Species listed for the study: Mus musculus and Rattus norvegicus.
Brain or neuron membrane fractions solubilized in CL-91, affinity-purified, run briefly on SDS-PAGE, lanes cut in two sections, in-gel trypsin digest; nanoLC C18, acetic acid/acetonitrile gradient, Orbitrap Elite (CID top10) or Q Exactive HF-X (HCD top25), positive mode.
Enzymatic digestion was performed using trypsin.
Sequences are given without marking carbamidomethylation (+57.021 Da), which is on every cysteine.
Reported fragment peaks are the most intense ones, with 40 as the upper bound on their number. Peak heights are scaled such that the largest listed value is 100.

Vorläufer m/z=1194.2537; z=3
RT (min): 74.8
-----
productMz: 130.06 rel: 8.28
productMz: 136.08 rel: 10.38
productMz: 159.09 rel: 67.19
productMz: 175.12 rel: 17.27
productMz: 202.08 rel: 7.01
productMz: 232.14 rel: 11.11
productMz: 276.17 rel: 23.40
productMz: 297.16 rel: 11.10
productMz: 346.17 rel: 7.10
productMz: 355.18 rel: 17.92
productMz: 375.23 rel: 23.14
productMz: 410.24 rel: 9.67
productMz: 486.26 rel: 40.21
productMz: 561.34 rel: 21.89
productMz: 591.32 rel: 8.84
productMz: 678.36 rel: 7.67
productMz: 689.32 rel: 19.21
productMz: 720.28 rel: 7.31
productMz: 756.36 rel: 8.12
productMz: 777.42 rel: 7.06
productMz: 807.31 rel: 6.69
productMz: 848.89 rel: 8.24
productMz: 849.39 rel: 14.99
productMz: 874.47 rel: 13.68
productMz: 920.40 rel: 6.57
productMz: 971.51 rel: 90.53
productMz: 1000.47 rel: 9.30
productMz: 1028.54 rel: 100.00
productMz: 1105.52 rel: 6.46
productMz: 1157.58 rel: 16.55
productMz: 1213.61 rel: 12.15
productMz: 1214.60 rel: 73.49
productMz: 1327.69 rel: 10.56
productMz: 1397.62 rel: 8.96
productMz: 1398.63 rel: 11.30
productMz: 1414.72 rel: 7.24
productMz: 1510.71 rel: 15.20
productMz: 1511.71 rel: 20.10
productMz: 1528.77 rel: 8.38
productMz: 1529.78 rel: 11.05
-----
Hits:
- YSIGGLSPNSEYEIWVSAVNSIGQ[+0.9840]GPPSESVVTR | 0.99
Chemical formula: C158H242N40O55
Precursor mass error: +0.7 ppm
Bond coverage: 17 of 33
Precursor neutral mass: 3579.739 Da
Peak assignments: y1 = 175.12; y2 = 276.17; y3 = 375.23; y5 = 561.34; y7 = 777.42; y8 = 874.47; y9 = 971.51; y9++ = 486.26; y10 = 1028.54; y11 = 1157.58; y12 = 1214.60; y13 = 1327.69; y14 = 1414.72; y15 = 1528.77; b6 = 591.32; b11 = 1105.52; b13 = 1397.62; b14 = 1510.71; b3-H2O = 346.17; internal-NS = 202.08; immonium Y = 136.08; immonium W = 159.09; b13 iso1 = 1398.63; b14 iso1 = 1511.71; y15 iso1 = 1529.78